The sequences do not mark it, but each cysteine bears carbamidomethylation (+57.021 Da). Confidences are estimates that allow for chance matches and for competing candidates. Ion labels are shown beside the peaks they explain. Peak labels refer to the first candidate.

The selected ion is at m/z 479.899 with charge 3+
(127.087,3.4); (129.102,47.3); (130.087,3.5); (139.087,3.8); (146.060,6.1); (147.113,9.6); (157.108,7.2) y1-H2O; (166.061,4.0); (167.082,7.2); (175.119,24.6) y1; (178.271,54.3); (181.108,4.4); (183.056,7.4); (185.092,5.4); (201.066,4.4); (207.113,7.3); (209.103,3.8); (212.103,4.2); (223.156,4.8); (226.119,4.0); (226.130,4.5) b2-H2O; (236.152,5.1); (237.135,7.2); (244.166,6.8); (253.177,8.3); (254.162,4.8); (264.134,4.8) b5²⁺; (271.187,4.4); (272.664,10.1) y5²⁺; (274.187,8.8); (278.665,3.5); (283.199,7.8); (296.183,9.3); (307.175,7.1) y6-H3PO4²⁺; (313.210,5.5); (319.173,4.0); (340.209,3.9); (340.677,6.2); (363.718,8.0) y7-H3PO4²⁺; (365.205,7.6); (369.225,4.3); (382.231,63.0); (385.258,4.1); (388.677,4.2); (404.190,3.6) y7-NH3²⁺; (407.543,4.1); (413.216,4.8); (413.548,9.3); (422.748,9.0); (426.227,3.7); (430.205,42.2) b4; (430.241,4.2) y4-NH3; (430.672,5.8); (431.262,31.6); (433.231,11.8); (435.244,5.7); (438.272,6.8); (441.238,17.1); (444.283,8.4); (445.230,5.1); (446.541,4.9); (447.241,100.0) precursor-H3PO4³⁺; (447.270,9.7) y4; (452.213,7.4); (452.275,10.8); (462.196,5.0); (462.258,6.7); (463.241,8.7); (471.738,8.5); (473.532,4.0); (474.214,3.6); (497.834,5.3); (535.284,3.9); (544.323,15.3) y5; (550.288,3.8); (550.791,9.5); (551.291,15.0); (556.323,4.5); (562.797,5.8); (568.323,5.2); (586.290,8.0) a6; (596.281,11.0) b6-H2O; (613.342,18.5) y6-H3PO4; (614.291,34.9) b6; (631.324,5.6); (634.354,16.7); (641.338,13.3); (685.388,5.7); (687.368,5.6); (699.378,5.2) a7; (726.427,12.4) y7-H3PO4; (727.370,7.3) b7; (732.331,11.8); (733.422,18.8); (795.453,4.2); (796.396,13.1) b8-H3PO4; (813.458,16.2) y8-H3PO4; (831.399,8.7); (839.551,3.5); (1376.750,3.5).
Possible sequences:
* RSEGPSLS(ph)PSGKR | 99%
Modifications: phosphorylation on S8
Share of listed intensity explained: 35%
Bond coverage: 7 of 12
Observed mass: 1436.675 Da
Stretches of unproven order: R1-G4, S10-K12

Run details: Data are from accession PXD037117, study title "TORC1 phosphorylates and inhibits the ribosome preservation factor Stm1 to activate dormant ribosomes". The study's record names Saccharomyces cerevisiae and Homo sapiens. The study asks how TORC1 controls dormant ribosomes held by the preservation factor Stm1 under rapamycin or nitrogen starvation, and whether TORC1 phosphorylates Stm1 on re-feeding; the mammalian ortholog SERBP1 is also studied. Recorded for this sample: extract: phosphopeptides (Fe(III)-IMAC enrichment). MS/MS acquired on Orbitrap Fusion Lumos.